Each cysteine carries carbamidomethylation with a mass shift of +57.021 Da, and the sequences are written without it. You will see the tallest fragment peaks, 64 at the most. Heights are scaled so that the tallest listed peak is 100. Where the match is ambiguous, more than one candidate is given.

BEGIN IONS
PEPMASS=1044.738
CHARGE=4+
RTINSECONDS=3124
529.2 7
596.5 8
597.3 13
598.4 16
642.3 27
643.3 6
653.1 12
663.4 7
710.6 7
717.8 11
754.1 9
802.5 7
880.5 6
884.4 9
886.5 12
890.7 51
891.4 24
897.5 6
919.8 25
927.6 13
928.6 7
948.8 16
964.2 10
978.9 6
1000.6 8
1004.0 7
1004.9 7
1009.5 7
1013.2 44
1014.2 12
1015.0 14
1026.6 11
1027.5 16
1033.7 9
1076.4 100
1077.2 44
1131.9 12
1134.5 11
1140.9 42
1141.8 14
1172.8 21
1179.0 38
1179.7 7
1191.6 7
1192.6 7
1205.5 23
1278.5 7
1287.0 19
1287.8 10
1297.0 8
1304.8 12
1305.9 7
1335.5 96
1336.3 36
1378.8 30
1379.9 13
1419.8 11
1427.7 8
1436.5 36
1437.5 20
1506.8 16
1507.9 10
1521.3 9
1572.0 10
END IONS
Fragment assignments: 663.4 y5 | 927.6 y16++ | 1027.5 y18++ | 1076.4 y19++ | 717.8 y19+++ | 1140.9 y20++ | 1205.5 y21++ | 1287.0 y22++ | 1335.5 y23++ | 890.7 y23+++ | 1378.8 y24++ | 919.8 y24+++ | 1436.5 y25++ | 1521.3 y27++ | 1572.0 y28++ | 1179.0 y31+++ | 529.2 b5 | 642.3 b6 | 886.5 b8 | 1033.7 b9 | 1134.5 b10 | 1191.6 b11 | 596.5 b11++ | 1304.8 b12 | 653.1 b12++ | 1419.8 b13 | 710.6 b13++ | 1506.8 b14 | 754.1 b14++ | 802.5 b15++ | 948.8 b17++ | 1013.2 b18++ | 897.5 y7-H2O | 1287.8 b12-NH3 | 1004.0 b18-H2O++ | 643.3 b6 iso1 | 1305.9 b12 iso1 | 1507.9 b14 iso1
Putative peptide: ARN[Deamidated]GEIPFFTGIDSPYEEPEAPELVLDSGQHDREACK as its M+1 isotope
Confidence: 65%
Could also be: ARN[Deamidated]GEIPFFTGIDSPYEEPEAPELVLDSGQ[Deamidated]HDREACK (confidence 15%)
The extra dalton could be deamidation or an isotope peak.

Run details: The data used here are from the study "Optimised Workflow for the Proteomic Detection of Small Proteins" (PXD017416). Taxon: Bacillus subtilis subsp. subtilis str. 168. Experimental condition: strain: 168 trp+; material: cells (intracellular proteins); extract: Lys-C digest; method: LTQ Orbitrap Elite, CID. Ions fragmented via CID. Fragment tolerance: 0.5 m/z.